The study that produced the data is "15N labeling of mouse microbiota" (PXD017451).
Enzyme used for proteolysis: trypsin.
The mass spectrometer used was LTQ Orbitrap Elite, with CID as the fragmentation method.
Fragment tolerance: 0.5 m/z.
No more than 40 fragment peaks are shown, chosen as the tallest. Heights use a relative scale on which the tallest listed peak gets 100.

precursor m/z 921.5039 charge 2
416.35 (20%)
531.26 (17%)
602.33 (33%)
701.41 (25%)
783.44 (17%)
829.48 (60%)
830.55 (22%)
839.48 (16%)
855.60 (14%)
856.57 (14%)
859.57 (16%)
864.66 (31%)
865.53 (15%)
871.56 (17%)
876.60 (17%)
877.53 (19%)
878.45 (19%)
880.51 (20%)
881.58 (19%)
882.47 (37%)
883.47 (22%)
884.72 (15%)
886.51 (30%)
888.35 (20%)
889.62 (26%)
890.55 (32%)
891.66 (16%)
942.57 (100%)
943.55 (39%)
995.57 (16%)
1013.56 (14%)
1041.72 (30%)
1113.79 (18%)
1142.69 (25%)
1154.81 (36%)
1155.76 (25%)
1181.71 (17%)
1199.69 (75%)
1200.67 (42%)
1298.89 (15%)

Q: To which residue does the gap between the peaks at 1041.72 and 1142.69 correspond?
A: Gap: 100.97 | Match: threonine (T) | Residue mass: 101.05

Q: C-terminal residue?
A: R (arginine).

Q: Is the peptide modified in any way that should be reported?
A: None to report.

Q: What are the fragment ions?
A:
942.57	y9+
1199.69	y12+
829.48	y8+
1200.67	y12+ isotope
943.55	y9+ isotope
882.47	b9-H2O+
602.33	y6+
1041.72	y10+
1142.69	y11+
701.41	y7+
830.55	y8+ isotope
883.47	b9-H2O+ isotope
416.35	y4+
1181.71	y12-H2O+
783.44	b8-H2O+
531.26	y5+
995.57	b10-H2O+
1298.89	y13+
1013.56	b10+

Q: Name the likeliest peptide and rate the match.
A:
* LEVSDVGTVIQVADGIAR [0.99]

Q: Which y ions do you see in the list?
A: y4, y5, y6, y7, y8, y9, y10, y11, y12 and y13.

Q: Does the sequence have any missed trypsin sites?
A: Zero missed sites.

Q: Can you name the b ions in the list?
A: b10.